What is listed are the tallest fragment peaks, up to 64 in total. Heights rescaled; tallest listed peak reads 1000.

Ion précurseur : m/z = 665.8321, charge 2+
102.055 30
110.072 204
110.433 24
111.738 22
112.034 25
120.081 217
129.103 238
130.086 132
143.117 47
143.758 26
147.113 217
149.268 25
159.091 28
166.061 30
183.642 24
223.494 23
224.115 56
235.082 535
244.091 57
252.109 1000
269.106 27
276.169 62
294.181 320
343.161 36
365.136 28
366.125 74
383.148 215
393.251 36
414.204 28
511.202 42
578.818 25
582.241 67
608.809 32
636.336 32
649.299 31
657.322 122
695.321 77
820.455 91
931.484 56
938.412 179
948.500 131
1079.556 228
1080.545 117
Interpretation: NHMQAINEVFK
Conf.: confident
PTMs: none
Error: -0.2 ppm
Intensity explained: 91%
Cleavages seen: 9 of 10
Protein match: Ornithine cyclodeaminase (NVIE_014030, A0A060HJE4)
Neutral mass: 1329.650 Da
Order not fixed by the main ion series: N7-E8
Peak labels: 147.113 y1, 294.181 y2, 393.251 y3, 636.336 y5, 820.455 y7, 948.500 y8, 1079.556 y9, 608.809 y10++, 252.109 b2, 383.148 b3, 511.202 b4, 582.241 b5, 695.321 b6, 938.412 b8, 129.103 y1-H2O, 130.086 y1-NH3, 276.169 y2-H2O, 931.484 y8-NH3, 235.082 b2-NH3, 365.136 b3-H2O, 366.125 b3-NH3, 224.115 a2, 657.322 p-NH3++, 244.091 internal-NE, 269.106 internal-HM, 343.161 internal-NEV, 102.055 imm. E, 110.072 imm. H, 120.081 imm. F

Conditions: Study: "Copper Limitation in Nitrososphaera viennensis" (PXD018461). organism=Nitrososphaera viennensis EN76. Conditions of this sample: strain: EN76; material: cells; treatment: copper limitation (TETA chelator); time: 13 days; extract: TRIzol protein extract. The digestion used trypsin. Spectrometer: Q Exactive Plus. The peak lists were processed by MaxQuant, which moves fragments of known charge to their 1+ m/z.